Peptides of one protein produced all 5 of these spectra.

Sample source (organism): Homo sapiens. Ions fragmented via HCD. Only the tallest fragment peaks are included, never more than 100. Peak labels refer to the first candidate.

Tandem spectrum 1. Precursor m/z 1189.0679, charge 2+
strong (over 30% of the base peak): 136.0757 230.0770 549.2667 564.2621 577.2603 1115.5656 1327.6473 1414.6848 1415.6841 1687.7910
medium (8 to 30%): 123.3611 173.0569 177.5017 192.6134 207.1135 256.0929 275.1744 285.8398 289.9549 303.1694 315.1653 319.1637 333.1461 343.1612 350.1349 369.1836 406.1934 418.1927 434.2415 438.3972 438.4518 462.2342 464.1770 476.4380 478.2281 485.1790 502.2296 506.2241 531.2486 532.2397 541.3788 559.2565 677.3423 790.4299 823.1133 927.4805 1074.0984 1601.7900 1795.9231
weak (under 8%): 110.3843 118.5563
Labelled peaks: 136.08 immonium Y, 173.06 b2, 230.08 b3, 315.17 a4, 319.16 y3, 343.16 b4, 406.19 y4, 478.23 a5, 506.22 b5, 549.27 a6, 559.26 b6-18, 564.26 y6, 577.26 b6, 677.34 y7, 790.43 y8, 927.48 y9, 1115.57 y11, 1327.65 y13, 1414.68 y14, 1415.68 y14 iso1, 1687.79 y16
Likeliest peptide: DGGIYAISWSPDSTHLLSASGDK, high

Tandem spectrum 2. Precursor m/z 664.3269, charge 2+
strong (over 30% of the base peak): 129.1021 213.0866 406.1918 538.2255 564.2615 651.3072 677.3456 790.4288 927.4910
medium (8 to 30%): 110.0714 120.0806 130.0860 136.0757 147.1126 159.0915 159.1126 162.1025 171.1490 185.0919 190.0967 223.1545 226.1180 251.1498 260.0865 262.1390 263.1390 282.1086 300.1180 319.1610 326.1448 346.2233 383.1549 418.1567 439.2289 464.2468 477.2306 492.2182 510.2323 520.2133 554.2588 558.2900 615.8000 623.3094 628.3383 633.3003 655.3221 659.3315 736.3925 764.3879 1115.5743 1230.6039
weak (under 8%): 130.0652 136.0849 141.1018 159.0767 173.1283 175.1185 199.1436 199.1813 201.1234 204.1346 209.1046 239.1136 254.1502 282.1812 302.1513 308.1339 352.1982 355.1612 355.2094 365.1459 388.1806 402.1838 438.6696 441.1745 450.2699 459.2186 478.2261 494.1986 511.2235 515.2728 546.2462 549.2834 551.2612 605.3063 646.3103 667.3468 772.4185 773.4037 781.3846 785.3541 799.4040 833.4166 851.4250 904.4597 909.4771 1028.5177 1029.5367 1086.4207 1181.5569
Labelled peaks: 110.07 immonium H, 129.10 y1-18, 130.09 y1-17, 147.11 y1, 159.08 int(SA), 173.13 int(LS-28), 185.09 a2, 201.12 int(LS), 213.09 b2, 223.15 int(HL-28), 239.11 int(TH), 251.15 int(HL), 260.09 int(SGD), 262.14 y2, 282.11 b3-18, 300.12 b3, 308.13 int(STH-18), 319.16 y3, 326.14 int(STH), 352.20 int(THL), 383.15 b4-18, 388.18 y4-18, 406.19 y4, 439.23 int(STHL), 441.17 int(DSTH), 459.22 y5-18, 464.25 y9(2+), 477.23 y5, 510.23 a5, 520.21 b5-18, 538.23 b5, 546.25 y6-18, 549.28 y11-18(2+), 558.29 y11(2+), 564.26 y6, 615.80 y12(2+), 623.31 a6, 633.30 b6-18, 651.31 b6, 655.32 p-18(2+), 659.33 y7-18, 677.35 y7, 736.39 a7, 764.39 b7, 772.42 y8-18, 773.40 y8-17, 790.43 y8, 833.42 b8-18, 851.43 b8, 904.46 b9-18, 909.48 y9-18, 927.49 y9, 1115.57 y11, 1230.60 y12
Likeliest peptide: PDSTHLLSASGDK, high

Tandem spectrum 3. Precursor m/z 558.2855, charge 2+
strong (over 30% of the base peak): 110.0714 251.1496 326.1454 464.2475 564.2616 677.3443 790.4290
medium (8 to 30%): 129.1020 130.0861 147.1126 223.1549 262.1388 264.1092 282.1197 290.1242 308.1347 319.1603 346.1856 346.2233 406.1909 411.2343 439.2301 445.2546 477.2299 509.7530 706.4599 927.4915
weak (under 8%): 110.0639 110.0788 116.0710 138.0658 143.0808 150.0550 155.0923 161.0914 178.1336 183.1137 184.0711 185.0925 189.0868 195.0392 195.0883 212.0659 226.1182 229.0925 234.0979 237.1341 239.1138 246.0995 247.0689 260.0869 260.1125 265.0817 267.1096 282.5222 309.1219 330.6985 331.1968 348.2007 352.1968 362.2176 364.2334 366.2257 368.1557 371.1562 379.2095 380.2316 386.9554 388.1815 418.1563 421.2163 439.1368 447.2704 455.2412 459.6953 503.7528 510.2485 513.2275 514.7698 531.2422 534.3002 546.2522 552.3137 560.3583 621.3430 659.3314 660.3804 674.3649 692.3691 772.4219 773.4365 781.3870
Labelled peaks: 110.07 immonium H, 129.10 y1-18, 130.09 y1-17, 147.11 y1, 161.09 a2, 189.09 b2, 223.15 int(HL-28), 239.11 int(TH), 251.15 int(HL), 260.09 int(SGD), 262.14 y2, 308.13 b3-18, 319.16 y3, 326.15 b3, 352.20 int(THL), 364.23 int(HLL), 388.18 y4-18, 406.19 y4, 411.23 a4, 421.22 b4-18, 439.23 b4, 455.24 y9-18(2+), 464.25 y9(2+), 477.23 y5, 514.77 y10(2+), 534.30 b5-18, 546.25 y6-18, 552.31 b5, 564.26 y6, 659.33 y7-18, 677.34 y7, 692.37 b7-18, 772.42 y8-18, 790.43 y8, 927.49 y9
Likeliest peptide: STHLLSASGDK, high

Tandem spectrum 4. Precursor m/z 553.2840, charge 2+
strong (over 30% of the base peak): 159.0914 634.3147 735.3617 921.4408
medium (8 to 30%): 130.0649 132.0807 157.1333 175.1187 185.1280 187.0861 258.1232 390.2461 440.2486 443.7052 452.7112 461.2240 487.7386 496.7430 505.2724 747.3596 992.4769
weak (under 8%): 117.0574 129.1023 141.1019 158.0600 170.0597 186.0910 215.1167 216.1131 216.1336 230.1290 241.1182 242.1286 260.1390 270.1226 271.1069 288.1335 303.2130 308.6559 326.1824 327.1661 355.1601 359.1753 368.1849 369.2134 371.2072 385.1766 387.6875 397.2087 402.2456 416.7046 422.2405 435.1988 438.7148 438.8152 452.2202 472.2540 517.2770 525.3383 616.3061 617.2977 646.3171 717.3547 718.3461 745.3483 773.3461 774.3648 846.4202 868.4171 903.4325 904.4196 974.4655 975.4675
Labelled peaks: 157.13 a2, 159.09 immonium W, 175.12 y1, 185.13 b2, 216.13 int(SK), 230.13 int(AW-28), 258.12 int(AW), 260.14 int(WT-28), 270.12 int(WT-18), 288.13 int(WT), 303.21 y2, 308.66 y5-18(2+), 359.18 y6-18(2+), 368.18 y6(2+), 371.21 b3, 390.25 y3, 452.22 y7-18(2+), 452.71 y7-17(2+), 461.22 y7(2+), 472.25 b4, 487.74 y8-18(2+), 496.74 y8(2+), 505.27 y4, 616.31 y5-18, 634.31 y5, 717.35 y6-18, 735.36 y6, 903.43 y7-18, 904.42 y7-17, 921.44 y7, 974.47 y8-18, 992.48 y8
Likeliest peptide: IAWTEDSKR, high

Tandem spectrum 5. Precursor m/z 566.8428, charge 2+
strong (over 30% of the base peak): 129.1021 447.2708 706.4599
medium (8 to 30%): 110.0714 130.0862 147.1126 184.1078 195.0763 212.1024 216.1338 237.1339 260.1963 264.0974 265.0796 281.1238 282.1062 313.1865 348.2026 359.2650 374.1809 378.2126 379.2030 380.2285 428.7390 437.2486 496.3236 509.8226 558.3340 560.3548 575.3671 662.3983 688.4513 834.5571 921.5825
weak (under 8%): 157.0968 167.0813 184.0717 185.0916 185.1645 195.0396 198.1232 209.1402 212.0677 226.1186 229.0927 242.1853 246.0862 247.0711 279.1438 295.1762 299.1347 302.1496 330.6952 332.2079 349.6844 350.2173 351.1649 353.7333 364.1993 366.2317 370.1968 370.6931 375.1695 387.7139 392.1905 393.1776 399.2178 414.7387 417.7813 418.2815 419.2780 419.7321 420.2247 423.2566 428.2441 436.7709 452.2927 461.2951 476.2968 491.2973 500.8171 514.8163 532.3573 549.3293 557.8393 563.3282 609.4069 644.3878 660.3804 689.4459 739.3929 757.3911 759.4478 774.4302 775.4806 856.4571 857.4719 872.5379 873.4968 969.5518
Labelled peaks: 110.07 immonium H, 129.10 y1-18, 130.09 y1-17, 147.11 y1, 157.10 int(PS-28), 167.08 int(PS-18), 184.11 a2, 185.09 int(PS), 195.08 b2-17, 198.12 int(SK-18), 209.14 int(HV-28), 212.10 b2, 216.13 int(SK), 237.13 int(HV), 242.19 y2-18, 260.20 y2, 281.12 b3-18, 282.11 b3-17, 295.18 int(PSK-18), 299.13 b3, 313.19 int(PSK), 348.20 int(PLH), 350.22 int(LHV), 353.73 y6(2+), 359.27 y3, 379.20 b7-17(2+), 387.71 b7(2+), 417.78 y7(2+), 418.28 y7(2+) iso1, 428.24 b8-18(2+), 428.74 b8-17(2+), 437.25 b8(2+), 447.27 int(PLHV), 452.29 y8-18(2+), 461.30 y8(2+), 476.30 int(KPLH), 496.32 y4, 500.82 y9-18(2+), 509.82 y9(2+), 557.84 p-18(2+), 558.33 p-17(2+), 560.35 int(PLHVI), 609.41 y5, 660.38 int(PSKPLH), 706.46 y6, 757.39 b7-17, 774.43 b7, 834.56 y7, 873.50 b8, 921.58 y8, 969.55 b9-17
Likeliest peptide: NPSKPLHVIK, high

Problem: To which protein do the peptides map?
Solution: WD repeat-containing protein 1 (WDR1, O75083).

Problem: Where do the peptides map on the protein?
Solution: IAWTEDSKR (108-116), DGGIYAISWSPDSTHLLSASGDK (234-256), PDSTHLLSASGDK (244-256), STHLLSASGDK (246-256), NPSKPLHVIK (308-317).

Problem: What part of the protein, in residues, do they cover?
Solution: 7% of the sequence (42 out of 606 residues).